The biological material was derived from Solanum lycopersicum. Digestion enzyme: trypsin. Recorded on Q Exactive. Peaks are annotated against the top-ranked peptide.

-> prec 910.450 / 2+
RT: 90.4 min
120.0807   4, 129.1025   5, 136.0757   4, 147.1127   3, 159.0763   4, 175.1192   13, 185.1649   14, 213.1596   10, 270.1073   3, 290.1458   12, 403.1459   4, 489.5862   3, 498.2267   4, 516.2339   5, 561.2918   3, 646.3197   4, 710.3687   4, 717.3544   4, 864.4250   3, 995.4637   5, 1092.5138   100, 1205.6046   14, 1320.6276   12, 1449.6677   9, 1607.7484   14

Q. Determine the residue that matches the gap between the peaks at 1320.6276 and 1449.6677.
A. The peaks are 129.0401 apart, matching glutamate (E) with residue mass 129.0426.

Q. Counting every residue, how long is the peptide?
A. The peptide has 16 residues.

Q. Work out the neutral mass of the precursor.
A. It is 1818.885 Da, since (m/z − 1.00728) × 2 gives that value.

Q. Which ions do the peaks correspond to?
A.
175.1192 → y1 +R
290.1458 → y2 +D
646.3197 → y5 +LQD
717.3544 → y6 +A
864.4250 → y7 +F
995.4637 → y8 +M
1092.5138 → y9 +P
1205.6046 → y10 +L
1320.6276 → y11 +D
1449.6677 → y12 +E
1607.7484 → y14 +GT
213.1596 → b2 +VL
710.3687 → b7-H2O
185.1649 → a2
159.0763 → internal GT
403.1459 → internal GTED
120.0807 → imm. F

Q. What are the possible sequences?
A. VLGTEDLPMFALQDDR
Assignment confidence: near certain, 99%

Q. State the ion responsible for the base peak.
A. m/z 1092.5138 is labelled y9, which refers to the last 9 residues (PMFALQDDR), charge 1+.

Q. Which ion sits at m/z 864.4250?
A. mz=864.4250; ion=y7; description=the last 7 residues (FALQDDR), charge 1+

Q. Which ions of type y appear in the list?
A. y1, y2, y5, y6, y7, y8, y9, y10, y11, y12 and y14.

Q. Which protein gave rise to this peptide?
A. K Homology domain-containing protein (A0A3Q7EN49), residues 792 to 807.